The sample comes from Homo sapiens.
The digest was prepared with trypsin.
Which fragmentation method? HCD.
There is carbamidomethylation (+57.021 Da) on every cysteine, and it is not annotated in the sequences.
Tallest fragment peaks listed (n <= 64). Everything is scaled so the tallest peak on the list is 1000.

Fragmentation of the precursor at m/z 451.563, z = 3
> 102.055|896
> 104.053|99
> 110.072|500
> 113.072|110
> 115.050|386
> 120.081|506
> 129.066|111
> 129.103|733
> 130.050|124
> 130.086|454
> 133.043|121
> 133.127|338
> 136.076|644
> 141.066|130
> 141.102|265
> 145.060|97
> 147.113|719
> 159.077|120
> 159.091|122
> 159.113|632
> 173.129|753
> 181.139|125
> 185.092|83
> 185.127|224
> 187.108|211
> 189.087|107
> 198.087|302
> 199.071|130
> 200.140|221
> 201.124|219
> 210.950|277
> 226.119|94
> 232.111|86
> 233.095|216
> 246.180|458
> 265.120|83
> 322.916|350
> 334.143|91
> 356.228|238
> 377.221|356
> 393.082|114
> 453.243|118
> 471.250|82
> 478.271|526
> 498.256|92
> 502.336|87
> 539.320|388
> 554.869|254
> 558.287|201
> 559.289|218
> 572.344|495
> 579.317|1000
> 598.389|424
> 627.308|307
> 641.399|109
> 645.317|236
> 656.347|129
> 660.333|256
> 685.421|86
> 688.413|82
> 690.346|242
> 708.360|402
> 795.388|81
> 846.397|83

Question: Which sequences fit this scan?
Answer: (+43.01)-AKLDSSETTMVK
Match confidence: 99%

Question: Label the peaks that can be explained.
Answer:
102.055: imm(E)
104.053: imm(M)
113.072: b(2)-H2O++
115.050: b(1)
129.103: y(1)-H2O
130.086: y(1)-NH3
147.113: y(1)
226.119: b(2)-NH3
246.180: y(2)
334.143: internal TTM
356.228: b(3)
377.221: y(3)
453.243: b(4)-H2O
471.250: b(4)
478.271: y(4)
558.287: b(5)
579.317: y(5)
627.308: b(6)-H2O
645.317: b(6)
690.346: y(6)-H2O
708.360: y(6)
795.388: y(7)

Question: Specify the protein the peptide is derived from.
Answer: SUMO-activating enzyme subunit 1 (SAE1, Q9UBE0), residues 197 to 208.